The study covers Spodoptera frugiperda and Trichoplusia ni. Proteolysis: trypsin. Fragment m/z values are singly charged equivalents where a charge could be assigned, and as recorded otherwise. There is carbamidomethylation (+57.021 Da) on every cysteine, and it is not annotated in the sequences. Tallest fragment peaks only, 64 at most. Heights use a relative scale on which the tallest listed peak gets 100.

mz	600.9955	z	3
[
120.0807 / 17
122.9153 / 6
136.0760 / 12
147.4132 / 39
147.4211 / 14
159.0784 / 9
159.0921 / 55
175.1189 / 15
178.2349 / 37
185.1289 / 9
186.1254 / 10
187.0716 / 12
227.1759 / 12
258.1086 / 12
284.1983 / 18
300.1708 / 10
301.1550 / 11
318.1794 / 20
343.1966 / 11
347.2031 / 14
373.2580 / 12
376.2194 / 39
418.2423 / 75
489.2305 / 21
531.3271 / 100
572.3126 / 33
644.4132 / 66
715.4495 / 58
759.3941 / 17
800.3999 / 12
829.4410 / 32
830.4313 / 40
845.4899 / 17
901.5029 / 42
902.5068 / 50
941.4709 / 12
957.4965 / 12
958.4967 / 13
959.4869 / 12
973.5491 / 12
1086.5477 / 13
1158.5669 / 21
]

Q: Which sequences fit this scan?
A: RSQSLWAAGEALLAATR (99%)

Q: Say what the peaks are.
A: 159.08 -> int GE-CO, 159.09 -> imm. W, 175.12 -> y1, 185.13 -> int AL, 187.07 -> int GE, 227.18 -> int LL, 258.11 -> int AGE, 300.17 -> int LW, 347.20 -> y3, 418.24 -> y4, 531.33 -> y5, 572.31 -> b5, 644.41 -> y6, 715.45 -> y7, 829.44 -> b7, 901.50 -> y9, 957.50 -> b9, 958.50 -> b9 M+1, 1086.55 -> b10

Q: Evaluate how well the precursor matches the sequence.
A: The theoretical m/z is 600.9954, which gives an error of +0.2 ppm.

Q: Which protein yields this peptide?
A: MICOS complex subunit MIC60 (LOC113494706, A0A7E5VKW5, Trichoplusia ni), residues 523 to 539.

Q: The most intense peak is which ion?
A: At m/z 531.3271: y5, corresponding to the last 5 residues (LAATR), charge 1+.